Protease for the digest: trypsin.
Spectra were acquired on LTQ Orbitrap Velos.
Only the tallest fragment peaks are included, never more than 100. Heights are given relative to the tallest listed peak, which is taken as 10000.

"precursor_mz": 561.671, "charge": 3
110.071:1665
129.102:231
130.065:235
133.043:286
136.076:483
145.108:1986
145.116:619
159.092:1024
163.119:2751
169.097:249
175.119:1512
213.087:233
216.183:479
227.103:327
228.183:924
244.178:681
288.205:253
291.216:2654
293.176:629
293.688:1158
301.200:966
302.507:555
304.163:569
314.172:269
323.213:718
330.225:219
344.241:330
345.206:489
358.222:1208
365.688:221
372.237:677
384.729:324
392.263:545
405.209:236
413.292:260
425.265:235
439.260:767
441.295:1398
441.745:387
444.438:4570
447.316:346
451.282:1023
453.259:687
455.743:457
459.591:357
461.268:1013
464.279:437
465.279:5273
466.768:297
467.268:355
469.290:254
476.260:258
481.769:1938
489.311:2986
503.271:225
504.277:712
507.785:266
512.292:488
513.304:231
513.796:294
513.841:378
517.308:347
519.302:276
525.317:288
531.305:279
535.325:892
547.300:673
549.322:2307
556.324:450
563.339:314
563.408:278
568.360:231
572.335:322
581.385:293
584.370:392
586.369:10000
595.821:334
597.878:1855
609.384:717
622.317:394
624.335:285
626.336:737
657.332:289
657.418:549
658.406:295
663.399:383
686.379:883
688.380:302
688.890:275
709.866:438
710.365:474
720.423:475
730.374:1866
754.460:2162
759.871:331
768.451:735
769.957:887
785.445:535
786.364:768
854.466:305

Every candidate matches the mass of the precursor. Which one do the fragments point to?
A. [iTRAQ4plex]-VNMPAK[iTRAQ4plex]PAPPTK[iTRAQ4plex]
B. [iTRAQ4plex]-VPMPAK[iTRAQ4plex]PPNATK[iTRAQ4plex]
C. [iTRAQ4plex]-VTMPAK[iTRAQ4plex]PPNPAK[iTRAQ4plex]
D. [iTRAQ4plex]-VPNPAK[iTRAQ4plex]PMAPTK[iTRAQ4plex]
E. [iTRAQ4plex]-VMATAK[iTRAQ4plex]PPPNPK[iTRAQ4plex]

Choice A ([iTRAQ4plex]-VNMPAK[iTRAQ4plex]PAPPTK[iTRAQ4plex]). b and y ions with a match: 13 for A, 4 for B, 4 for C, 5 for D and 4 for E.

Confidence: 99%
Fragment assignments: 291.216 = y1; 392.263 = y2; 489.311 = y3; 586.369 = y4; 293.688 = y4²⁺; 754.460 = y6; 597.878 = y9²⁺; 663.399 = y10²⁺; 720.423 = y11²⁺; 244.178 = b1; 358.222 = b2; 465.279 = b6²⁺; 549.322 = b8²⁺; 568.360 = y4-H2O; 688.380 = b11-NH3²⁺; 216.183 = a1; 330.225 = a2; 461.268 = a3; 169.097 = int. PA; 344.241 = int. AK[iTRAQ4plex]; 441.295 = int. PAK[iTRAQ4plex]; 572.335 = int. MPAK[iTRAQ4plex]; 609.384 = int. PAK[iTRAQ4plex]PA; 145.108 = cleaved tag; 688.890 = b11-NH3²⁺ M+1